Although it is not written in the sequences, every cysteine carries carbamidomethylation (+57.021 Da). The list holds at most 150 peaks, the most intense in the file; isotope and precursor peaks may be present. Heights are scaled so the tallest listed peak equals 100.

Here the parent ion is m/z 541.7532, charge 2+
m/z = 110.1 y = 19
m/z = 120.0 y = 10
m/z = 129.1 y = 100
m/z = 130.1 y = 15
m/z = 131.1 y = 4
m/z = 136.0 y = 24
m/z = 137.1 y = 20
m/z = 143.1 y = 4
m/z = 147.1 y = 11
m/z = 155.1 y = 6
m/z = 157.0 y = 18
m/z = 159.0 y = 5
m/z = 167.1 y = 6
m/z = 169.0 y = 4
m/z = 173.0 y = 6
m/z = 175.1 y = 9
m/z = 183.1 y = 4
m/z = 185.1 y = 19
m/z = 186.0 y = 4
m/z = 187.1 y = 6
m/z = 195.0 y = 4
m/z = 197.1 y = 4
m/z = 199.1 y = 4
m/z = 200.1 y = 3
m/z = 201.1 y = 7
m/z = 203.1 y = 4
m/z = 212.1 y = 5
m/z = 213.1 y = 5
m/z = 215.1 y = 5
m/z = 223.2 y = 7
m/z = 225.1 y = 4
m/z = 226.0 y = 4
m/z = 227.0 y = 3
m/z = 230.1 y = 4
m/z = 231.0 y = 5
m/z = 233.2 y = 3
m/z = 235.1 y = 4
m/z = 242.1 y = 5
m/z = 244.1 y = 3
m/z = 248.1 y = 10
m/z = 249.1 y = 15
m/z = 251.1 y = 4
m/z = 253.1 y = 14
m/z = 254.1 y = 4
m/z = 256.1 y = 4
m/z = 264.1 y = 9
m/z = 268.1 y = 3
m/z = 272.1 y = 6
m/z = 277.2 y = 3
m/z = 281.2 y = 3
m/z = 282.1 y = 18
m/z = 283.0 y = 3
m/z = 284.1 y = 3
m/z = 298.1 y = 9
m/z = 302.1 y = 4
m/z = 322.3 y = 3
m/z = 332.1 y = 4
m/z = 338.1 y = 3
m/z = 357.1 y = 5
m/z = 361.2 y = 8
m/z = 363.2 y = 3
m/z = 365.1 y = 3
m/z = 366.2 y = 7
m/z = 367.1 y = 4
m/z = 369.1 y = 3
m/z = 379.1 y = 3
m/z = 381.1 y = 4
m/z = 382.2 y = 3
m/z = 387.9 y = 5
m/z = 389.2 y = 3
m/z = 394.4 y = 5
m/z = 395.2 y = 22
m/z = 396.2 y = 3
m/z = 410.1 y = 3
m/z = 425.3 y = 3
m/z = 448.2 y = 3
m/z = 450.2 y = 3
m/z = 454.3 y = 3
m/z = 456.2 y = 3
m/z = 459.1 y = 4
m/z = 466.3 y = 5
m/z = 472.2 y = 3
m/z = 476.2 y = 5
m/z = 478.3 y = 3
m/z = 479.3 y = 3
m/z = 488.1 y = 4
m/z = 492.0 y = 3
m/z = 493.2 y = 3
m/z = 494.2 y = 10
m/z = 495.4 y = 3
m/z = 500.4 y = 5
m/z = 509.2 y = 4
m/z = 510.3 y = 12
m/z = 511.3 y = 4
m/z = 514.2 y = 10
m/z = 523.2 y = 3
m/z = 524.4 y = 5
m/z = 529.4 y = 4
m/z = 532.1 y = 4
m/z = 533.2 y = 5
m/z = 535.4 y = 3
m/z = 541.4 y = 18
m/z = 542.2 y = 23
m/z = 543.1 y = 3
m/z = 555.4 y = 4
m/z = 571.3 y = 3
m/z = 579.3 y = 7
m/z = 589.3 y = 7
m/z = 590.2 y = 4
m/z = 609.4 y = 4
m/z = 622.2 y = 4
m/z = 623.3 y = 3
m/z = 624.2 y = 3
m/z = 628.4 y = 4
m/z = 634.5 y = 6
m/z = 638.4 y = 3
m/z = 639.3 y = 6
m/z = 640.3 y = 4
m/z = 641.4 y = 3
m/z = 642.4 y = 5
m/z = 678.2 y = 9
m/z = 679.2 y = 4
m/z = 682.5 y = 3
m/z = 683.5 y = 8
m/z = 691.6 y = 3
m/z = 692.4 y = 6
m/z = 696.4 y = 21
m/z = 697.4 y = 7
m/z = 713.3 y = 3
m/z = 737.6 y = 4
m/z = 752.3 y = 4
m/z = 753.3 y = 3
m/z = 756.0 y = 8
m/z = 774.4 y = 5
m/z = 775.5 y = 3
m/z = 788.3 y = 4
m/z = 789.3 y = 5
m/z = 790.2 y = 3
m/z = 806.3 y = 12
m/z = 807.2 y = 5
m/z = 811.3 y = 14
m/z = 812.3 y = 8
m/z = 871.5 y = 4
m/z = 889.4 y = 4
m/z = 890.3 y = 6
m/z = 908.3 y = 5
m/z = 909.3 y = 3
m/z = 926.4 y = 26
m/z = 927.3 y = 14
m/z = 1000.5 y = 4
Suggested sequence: GVDDGEDIPR(+10.01) (firm)
Modified residues: a heavy SILAC label on R10 | Molecular formula: C37[13C]6H69N9[15N]4O19 | Monoisotopic mass: 1081.4915 Da | Precursor mass error: +0.3 ppm | Matched intensity: 31% | Bonds covered: 8 of 9 | Protein: IQ motif and SEC7 domain-containing protein 1 (IQSEC1, Q6DN90) | Organism: Homo sapiens | Precursor neutral mass: 1081.492 Da
Peak labels: 129.1 -> a2, 926.4 -> y8, 395.2 -> y3, 696.4 -> y6, 185.1 -> y1, 282.1 -> y2, 157.0 -> b2, 927.3 -> y8 M+1, 811.3 -> y7, 510.3 -> y4, 264.1 -> y2-H2O, 678.2 -> y6-H2O, 812.3 -> y7 M+1, 697.4 -> y6 M+1, 272.1 -> b3, 639.3 -> y5, 511.3 -> y4 M+1, 369.1 -> b4-H2O, 396.2 -> y3 M+1, 244.1 -> a3

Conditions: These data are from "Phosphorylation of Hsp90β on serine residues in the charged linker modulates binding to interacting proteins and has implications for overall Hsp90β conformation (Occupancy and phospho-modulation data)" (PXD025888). The sample comes from Homo sapiens. Instrument: Orbitrap Fusion. The fragment scans are low resolution (about ±0.5 m/z).